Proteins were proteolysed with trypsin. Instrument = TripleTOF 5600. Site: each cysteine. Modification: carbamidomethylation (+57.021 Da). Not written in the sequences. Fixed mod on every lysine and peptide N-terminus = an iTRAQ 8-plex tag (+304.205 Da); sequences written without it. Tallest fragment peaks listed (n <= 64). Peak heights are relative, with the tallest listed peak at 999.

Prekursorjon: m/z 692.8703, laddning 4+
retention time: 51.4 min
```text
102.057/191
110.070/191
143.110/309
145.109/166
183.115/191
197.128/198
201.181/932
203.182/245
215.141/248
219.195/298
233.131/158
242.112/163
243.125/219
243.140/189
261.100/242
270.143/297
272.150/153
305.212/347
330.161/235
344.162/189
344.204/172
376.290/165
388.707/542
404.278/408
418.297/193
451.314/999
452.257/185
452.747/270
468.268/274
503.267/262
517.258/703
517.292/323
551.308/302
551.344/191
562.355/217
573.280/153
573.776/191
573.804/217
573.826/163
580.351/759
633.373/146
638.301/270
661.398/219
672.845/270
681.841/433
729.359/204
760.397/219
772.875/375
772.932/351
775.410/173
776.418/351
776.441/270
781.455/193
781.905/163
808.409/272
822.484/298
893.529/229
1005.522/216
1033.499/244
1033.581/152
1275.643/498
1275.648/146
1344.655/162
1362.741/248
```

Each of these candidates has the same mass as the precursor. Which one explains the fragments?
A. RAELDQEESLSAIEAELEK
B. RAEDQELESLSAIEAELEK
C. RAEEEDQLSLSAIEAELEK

Answer: B

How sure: confident, 99%
Peaks accounted for: 305.21 (tag ion) | 388.71 (b4++) | 451.31 (y1+) | 452.75 (b5++) | 503.27 (y6-NH3++) | 517.26 (b6++) | 562.36 (y2-H2O+) | 573.80 (b7++) | 580.35 (y2+) | 661.40 (b3+) | 672.85 (b9-H2O++) | 681.84 (b9++) | 776.42 (b4+) | 781.91 (b11++) | 808.41 (b12-H2O++) | 822.48 (y4+) | 893.53 (y5+) | 1005.52 (y6-NH3+) | 1275.65 (b8+) | 1344.66 (b9-H2O+)